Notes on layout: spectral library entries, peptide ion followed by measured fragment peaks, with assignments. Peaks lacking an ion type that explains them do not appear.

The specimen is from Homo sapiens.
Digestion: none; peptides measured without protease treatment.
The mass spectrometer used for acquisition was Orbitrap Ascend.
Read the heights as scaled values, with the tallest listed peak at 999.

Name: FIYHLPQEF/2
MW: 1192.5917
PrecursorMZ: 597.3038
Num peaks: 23
110.071 59 imm(H)
120.081 999 imm(F)
136.076 363 imm(Y)
166.086 412 y1+
226.119 67 int(PQ)
233.165 265 a2+
261.160 41 b2+
277.119 216 y2-H2O+
301.130 65 int(YH)
355.162 47 int(PQE)
414.213 175 int(IYH)
450.244 37 b7++
503.214 39 y4-NH3+
520.241 82 y4+
527.298 46 int(IYHL)
533.291 64 a4+
561.280 143 b4+
646.371 96 a5+
674.367 401 b5+
771.417 52 b6+
899.481 177 b7+
916.425 33 y7-NH3+
933.452 114 y7+
Certainty: 99%

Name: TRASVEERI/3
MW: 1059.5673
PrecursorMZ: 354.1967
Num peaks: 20
132.102 47 y1+
241.130 123 b2-NH3+
258.157 93 b2+
271.177 98 y2-NH3+
286.152 42 int(ER)
288.203 123 y2+
301.198 39 a3+
329.194 78 b3+
388.230 305 a4+
397.183 100 int(EER-H2O)
398.215 336 b4-H2O+
415.194 182 int(EER)
416.225 966 b4+
417.249 560 y3+
487.301 311 a5+
497.285 51 b5-H2O+
515.295 309 b5+
528.279 469 y4-H2O+
546.289 999 y4+
645.358 60 y5+
Certainty: 85%
Also possible: TRASVEERL (prob. 10%)

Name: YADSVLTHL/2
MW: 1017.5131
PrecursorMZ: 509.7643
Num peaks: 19
110.071 66 imm(H)
132.102 114 y1+
136.076 999 imm(Y)
207.113 759 a2+
235.108 198 b2+
239.113 43 int(TH)
269.161 206 y2+
350.135 59 b3+
352.199 32 y3-H2O+
370.210 139 y3+
483.294 103 y4+
501.256 33 precursor-NH3++
582.359 49 y5+
669.392 112 y6+
766.407 51 y7-H2O+
784.421 443 y7+
837.450 29 y8-H2O+
855.457 183 y8+
887.434 51 b8+
Certainty: 99%